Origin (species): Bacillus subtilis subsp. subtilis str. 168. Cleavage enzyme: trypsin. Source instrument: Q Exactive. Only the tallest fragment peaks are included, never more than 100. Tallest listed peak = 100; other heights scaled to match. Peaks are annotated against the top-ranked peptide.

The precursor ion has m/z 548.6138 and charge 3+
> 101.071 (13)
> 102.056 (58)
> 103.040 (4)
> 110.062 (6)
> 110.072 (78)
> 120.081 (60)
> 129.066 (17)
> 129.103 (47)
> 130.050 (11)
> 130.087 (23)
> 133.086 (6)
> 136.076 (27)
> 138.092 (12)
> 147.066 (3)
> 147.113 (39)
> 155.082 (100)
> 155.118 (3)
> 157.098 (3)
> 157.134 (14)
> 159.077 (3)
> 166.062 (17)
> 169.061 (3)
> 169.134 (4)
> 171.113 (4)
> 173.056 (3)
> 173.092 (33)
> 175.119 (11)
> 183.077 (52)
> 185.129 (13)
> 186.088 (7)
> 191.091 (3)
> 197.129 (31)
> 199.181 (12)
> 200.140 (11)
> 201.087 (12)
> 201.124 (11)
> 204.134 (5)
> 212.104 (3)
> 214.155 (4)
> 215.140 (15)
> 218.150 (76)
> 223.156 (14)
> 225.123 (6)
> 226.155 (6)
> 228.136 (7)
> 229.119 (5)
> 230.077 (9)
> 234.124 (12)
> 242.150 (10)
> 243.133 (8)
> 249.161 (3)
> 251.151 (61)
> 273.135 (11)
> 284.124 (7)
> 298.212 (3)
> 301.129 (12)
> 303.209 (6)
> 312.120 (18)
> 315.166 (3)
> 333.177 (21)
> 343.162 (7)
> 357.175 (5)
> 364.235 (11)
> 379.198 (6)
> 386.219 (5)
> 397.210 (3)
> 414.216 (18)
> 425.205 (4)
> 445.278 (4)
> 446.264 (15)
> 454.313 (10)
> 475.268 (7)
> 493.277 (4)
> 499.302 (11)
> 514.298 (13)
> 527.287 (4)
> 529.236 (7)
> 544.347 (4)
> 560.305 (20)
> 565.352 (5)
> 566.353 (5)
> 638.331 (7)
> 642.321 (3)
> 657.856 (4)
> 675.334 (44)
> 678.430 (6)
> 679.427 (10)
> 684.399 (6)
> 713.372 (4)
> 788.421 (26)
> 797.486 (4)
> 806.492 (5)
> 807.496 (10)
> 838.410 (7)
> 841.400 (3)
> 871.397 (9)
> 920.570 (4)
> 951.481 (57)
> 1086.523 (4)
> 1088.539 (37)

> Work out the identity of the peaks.
y1 +K 147.113
y2 +A 218.150
y3 +D 333.177
y4 +L 446.264
y5 +N 560.305
y6 +D 675.334
y7 +I 788.421
y8 +Y 951.481
y9 +H 1088.539
y11++ +IL 657.856
b2 +EA 201.087
y1-H2O 129.103
y1-NH3 130.087
y2-H2O 200.140
y2-NH3 201.124
y3-H2O 315.166
y12-H2O++ 713.372
b2-H2O 183.077
b3-H2O 312.120
b4-H2O 425.205
b7-H2O 838.410
a1 102.056
a2 173.092
internal EI-CO 215.140
internal LH-CO 223.156
internal EI-H2O 225.123
internal NL 228.136
internal ID 229.119
internal DN 230.077
internal EI 243.133
internal LH 251.151
internal HY-CO 273.135
internal HY 301.129
internal IDN 343.162
internal ILH 364.235
internal LHY 414.216
internal EILH 493.277
immonium H 110.072
immonium Y 136.076

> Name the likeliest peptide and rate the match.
{"EAEILHYIDNLDAK": "confident"}

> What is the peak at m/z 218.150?
The signal at m/z 218.150 is annotated y2: the last 2 residues (AK), charge 1+.

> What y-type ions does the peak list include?
y1, y2, y3, y4, y5, y6, y7, y8, y9 and y11.

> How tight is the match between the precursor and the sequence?
The theoretical value, m/z 548.6140, yields a relative error of -0.4 ppm.

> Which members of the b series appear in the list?
b2.